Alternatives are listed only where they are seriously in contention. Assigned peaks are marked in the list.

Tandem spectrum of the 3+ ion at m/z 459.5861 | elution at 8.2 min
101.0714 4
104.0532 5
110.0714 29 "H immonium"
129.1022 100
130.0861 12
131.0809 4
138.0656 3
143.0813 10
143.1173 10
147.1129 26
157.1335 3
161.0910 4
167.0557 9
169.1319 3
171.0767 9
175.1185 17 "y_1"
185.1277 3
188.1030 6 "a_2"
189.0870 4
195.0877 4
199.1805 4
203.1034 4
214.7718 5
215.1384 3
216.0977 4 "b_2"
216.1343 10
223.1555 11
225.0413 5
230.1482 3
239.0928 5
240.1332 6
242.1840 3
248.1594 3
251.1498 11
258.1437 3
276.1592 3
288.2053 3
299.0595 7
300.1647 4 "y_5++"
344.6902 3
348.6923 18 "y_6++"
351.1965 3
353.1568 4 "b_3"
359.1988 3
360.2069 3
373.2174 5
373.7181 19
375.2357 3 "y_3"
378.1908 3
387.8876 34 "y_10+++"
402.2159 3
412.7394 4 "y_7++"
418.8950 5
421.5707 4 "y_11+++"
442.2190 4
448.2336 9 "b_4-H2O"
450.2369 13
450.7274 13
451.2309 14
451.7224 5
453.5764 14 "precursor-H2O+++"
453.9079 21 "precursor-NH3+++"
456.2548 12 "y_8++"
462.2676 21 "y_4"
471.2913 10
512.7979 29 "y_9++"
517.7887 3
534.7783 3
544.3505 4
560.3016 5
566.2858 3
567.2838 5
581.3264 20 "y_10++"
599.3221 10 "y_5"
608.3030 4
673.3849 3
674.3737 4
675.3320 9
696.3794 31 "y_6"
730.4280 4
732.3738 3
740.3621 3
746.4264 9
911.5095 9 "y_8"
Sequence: NTHISKPHSTVR
P(correct): 99%
Modified residues: none; Precursor mass error: +3.2 ppm; Share of listed intensity explained: 39%; Cleavages seen: 10 of 11; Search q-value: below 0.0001; Observed mass: 1375.736 Da

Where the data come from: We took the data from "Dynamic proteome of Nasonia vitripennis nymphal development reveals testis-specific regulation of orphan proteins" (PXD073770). The sample under study is from Nasonia vitripennis. Digestion enzyme: trypsin. Mass spectrometer: Q Exactive HF.